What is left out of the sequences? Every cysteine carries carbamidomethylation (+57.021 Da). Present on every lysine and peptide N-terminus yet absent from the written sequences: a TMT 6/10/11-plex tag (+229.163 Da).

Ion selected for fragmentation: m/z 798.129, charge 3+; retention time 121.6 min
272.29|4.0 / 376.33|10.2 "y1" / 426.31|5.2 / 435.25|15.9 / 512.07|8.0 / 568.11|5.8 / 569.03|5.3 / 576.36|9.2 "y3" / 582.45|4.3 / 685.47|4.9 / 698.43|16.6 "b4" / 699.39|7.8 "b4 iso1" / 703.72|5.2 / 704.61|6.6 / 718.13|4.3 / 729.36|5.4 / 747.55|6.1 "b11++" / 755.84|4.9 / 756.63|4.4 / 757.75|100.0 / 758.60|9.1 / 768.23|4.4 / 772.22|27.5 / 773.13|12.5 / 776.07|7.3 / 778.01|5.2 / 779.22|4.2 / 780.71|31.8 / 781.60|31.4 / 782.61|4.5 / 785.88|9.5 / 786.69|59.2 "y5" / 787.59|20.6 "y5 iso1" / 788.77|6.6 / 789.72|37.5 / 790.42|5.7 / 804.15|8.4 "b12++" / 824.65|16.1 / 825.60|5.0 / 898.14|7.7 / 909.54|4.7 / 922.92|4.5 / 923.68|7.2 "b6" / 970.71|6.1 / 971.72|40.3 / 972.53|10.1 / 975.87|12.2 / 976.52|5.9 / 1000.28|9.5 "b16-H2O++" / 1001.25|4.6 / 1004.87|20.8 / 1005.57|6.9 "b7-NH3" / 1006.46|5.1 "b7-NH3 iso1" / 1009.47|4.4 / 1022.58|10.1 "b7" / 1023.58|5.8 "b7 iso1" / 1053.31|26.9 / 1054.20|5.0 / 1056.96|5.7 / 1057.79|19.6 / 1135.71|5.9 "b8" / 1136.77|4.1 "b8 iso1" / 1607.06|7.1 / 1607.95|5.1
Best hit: EPLEPQVLQDDLPISLK
Probability: 0.99
PTMs: only the fixed ones | Elemental formula: C103[13C]8H184N22[15N]2O33 | Calculated monoisotopic mass: 2391.3667 Da | Source protein: Disintegrin and metalloproteinase domain-containing protein 15 (ADAM15, Q13444) | Protein positions: 42-58 | Species: Homo sapiens | Observed mass: 2391.365 Da

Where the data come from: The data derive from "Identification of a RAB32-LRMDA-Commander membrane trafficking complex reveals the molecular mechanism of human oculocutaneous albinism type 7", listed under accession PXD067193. Sample organism: Homo sapiens. Sample conditions: material: GFP-trap pulldown from cultured cells; treatment: GFP-trap pull-down; method: TMT 10plex, high-pH fractionated, SPS-MS3, Proteome Discoverer result file. The proteins were cleaved with trypsin. Fragmentation | CID. The fragment scans are low resolution (about ±0.5 m/z).